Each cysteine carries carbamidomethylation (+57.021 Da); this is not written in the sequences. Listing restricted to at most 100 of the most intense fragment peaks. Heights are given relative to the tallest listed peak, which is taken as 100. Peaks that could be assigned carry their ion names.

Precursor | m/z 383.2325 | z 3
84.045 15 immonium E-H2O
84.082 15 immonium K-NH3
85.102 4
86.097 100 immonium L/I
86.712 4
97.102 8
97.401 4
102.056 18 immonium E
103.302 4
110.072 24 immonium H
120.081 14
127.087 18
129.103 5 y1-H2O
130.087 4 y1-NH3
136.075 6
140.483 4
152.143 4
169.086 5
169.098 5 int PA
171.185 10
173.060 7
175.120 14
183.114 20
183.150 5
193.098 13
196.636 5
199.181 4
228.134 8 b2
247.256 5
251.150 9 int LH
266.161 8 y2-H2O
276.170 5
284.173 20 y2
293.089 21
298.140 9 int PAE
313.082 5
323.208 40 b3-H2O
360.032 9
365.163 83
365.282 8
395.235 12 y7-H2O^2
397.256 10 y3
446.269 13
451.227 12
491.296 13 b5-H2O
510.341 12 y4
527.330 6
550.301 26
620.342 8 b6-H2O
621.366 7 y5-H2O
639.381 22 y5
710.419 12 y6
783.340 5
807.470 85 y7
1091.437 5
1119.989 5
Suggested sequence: QVLPAELLHK, 99%
Mods: none; Elemental formula: C53H90N14O14; Monoisotopic mass: 1146.6761 Da; Precursor mass error: -0.4 ppm; From protein: S-adenosylmethionine synthase (metK, Q9I5Z0); Protein positions: 211-220; Neutral mass: 1146.676 Da

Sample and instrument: Sample organism: Pseudomonas aeruginosa BWHPSA046. Lysate (1 mg/mL) incubated with CyC32yne 200 µM or DMSO overnight; click reaction with desthiobiotin-PEG3-azide; acetone precipitation; streptavidin enrichment; in-gel trypsin digestion; nanoLC-MS/MS on Q Exactive Plus (HCD). The sample: strain: PAO1; material: total cell lysate; extract: streptavidin enrichment of desthiobiotin-clicked proteins. Proteins were proteolysed with trypsin. Mass spectrometer: Q Exactive Plus. These are deconvoluted peaks, so an ion of higher charge, the precursor included, can appear at its 1+ m/z.